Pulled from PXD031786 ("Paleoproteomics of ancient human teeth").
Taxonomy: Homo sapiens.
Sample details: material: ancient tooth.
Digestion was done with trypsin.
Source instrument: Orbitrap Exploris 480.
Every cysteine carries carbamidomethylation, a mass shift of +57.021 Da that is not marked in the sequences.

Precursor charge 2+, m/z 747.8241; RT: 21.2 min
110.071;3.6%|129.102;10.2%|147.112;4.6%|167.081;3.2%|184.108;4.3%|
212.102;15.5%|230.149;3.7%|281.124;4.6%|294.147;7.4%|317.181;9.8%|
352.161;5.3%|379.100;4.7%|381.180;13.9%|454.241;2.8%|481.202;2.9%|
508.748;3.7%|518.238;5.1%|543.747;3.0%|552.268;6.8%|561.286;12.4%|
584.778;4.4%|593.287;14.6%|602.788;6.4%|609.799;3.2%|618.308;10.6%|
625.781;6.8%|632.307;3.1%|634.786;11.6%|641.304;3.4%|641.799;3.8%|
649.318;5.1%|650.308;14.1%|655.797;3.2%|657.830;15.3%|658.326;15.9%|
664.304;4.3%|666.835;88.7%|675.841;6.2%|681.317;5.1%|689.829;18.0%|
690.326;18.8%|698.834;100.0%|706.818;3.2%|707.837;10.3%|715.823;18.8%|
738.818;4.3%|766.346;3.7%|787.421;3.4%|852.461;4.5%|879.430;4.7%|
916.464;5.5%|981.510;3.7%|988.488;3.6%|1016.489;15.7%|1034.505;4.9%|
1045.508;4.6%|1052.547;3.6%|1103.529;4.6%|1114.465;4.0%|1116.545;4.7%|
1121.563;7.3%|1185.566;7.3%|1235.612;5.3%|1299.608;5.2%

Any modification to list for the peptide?
Affirmative: phosphorylation on S3 and oxidation on M11.

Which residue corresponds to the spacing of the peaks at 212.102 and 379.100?
Gap: 166.998 | Match: serine (S) with phosphorylation | Residue mass: 166.998

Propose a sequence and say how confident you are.
PNS(+79.97)AEERLHSM(+15.99)K
How sure: confident, 99%

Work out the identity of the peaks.
| m/z | ion |
|---|---|
| 110.071 | H immonium |
| 129.102 | y1-H2O |
| 147.112 | y1 |
| 184.108 | a2 |
| 212.102 | b2 |
| 230.149 | y2-CH4SO |
| 281.124 | b3-H3PO4 |
| 294.147 | y2 |
| 317.181 | y3-CH4SO |
| 352.161 | b4-H3PO4 |
| 379.100 | b3 |
| 381.180 | y3 |
| 454.241 | y4-CH4SO |
| 481.202 | b5-H3PO4 |
| 508.748 | b9-H3PO4^2 |
| 518.238 | y4 |
| 552.268 | b10-H3PO4^2 |
| 593.287 | y10-H3PO4^2 |
| 625.781 | b11-H3PO4^2 |
| 650.308 | y11-H3PO4^2 |
| 698.834 | parent-H3PO4^2 |
| 715.823 | parent-CH4SO^2 |
| 738.818 | parent-H2O^2 |
| 766.346 | b7-H3PO4 |
| 787.421 | y6 |
| 852.461 | y7-CH4SO |
| 879.430 | b8-H3PO4 |
| 916.464 | y7 |
| 981.510 | y8-CH4SO |
| 1016.489 | b9-H3PO4 |
| 1045.508 | y8 |
| 1052.547 | y9-CH4SO |
| 1103.529 | b10-H3PO4 |
| 1114.465 | b9 |
| 1116.545 | y9 |
| 1185.566 | y10-H3PO4 |
| 1299.608 | y11-H3PO4 |